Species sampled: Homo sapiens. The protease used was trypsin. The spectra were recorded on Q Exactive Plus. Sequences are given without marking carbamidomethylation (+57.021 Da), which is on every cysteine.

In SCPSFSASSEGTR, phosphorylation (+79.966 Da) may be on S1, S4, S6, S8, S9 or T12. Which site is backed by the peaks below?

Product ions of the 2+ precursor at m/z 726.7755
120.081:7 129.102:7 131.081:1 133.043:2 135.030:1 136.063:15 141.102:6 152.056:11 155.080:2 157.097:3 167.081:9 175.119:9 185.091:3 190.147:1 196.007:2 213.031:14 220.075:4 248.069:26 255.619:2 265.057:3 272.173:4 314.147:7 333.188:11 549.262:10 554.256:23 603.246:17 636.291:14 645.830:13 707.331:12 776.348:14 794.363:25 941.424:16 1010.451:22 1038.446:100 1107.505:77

y8+ at 794.363 and y9+ at 941.424 can be explained by S4 but not by S6. Judged by b2+ at 248.069 and y11++ at 603.246, the fit is to S4 and not to S1. A fit to y6+ at 636.291, y8+ at 794.363 and y9+ at 941.424 is obtained with S4 and not with S8. The site is S4, and the peptide is written SCPS(+79.97)FSASSEGTR.

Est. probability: 98%
Annotation:
- 1107.505: y11-H3PO4+
- 248.069: b2+
- 794.363: y8+
- 554.256: y11-H3PO4++
- 1010.451: y10-H3PO4+
- 603.246: y11++
- 941.424: y9+
- 636.291: y6+
- 776.348: y8-H2O+
- 707.331: y7+
- 333.188: y3+
- 549.262: y5+
- 175.119: y1+
- 120.081: imm(F)
- 220.075: a2+
- 265.057: internal-PS(+79.97)
- 133.043: imm(C(cam))